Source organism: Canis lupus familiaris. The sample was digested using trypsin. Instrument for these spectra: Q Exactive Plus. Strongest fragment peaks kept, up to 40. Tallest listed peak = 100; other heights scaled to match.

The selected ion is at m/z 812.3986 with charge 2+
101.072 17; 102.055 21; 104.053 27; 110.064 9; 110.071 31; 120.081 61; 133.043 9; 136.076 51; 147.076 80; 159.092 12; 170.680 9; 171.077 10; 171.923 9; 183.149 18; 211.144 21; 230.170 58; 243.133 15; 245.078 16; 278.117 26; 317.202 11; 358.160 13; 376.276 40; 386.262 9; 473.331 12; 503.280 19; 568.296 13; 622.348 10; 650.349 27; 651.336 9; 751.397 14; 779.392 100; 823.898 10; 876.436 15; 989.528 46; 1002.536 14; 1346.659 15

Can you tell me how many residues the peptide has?
11 amino acid residues.

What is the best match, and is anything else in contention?
  (+229.16)-SWFEPLLEDMQ (secure)

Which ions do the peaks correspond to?
| m/z | ion |
|---|---|
| 147.08 | y1 |
| 278.12 | y2 |
| 317.20 | b1 |
| 503.28 | b2 |
| 650.35 | b3 |
| 779.39 | b4 |
| 876.44 | b5 |
| 989.53 | b6 |
| 622.35 | a3 |
| 751.40 | a4 |
| 183.15 | PL-CO internal |
| 211.14 | PL internal |
| 243.13 | LE internal |
| 245.08 | ED internal |
| 358.16 | LED internal |
| 568.30 | PLLED internal |
| 101.07 | imm. Q |
| 102.06 | imm. E |
| 104.05 | imm. M |
| 120.08 | imm. F |
| 159.09 | imm. W |
| 230.17 | intact tag |

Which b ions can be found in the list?
b1, b2, b3, b4, b5 and b6.